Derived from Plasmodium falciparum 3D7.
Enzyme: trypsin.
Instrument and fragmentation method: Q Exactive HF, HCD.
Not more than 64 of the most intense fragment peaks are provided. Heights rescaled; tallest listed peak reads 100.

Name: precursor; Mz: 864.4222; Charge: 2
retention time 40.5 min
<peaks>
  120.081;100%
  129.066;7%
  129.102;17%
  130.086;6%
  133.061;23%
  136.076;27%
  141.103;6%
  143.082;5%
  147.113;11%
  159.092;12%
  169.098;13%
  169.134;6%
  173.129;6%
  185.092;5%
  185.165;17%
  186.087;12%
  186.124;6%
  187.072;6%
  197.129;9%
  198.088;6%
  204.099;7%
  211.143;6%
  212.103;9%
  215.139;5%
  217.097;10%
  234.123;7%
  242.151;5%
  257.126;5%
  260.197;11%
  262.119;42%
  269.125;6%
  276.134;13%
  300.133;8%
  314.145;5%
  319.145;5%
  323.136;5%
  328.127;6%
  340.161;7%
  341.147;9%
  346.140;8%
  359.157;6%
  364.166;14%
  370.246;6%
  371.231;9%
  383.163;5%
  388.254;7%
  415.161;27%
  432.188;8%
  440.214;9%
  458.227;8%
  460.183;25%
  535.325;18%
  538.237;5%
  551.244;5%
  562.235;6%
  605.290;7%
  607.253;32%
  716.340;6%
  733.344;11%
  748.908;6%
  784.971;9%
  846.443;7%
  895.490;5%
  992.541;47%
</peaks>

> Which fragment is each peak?
147.113 = y1; 260.197 = y2; 388.254 = y3; 535.325 = y4; 895.490 = y8; 992.541 = y9; 346.140 = b3; 460.183 = b4; 607.253 = b5; 129.102 = y1-H2O; 130.086 = y1-NH3; 370.246 = y3-H2O; 371.231 = y3-NH3; 328.127 = b3-H2O; 432.188 = a4; 359.157 = internal PSSS; 458.227 = internal PSSSV; 605.290 = internal PSSSVF; 120.081 = imm(F)

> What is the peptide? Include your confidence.
(pyro)-QSFNFEPSSSVFQIK (almost certain)

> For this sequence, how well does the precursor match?
Error in ppm: +5.6 (calculated m/z 864.4174).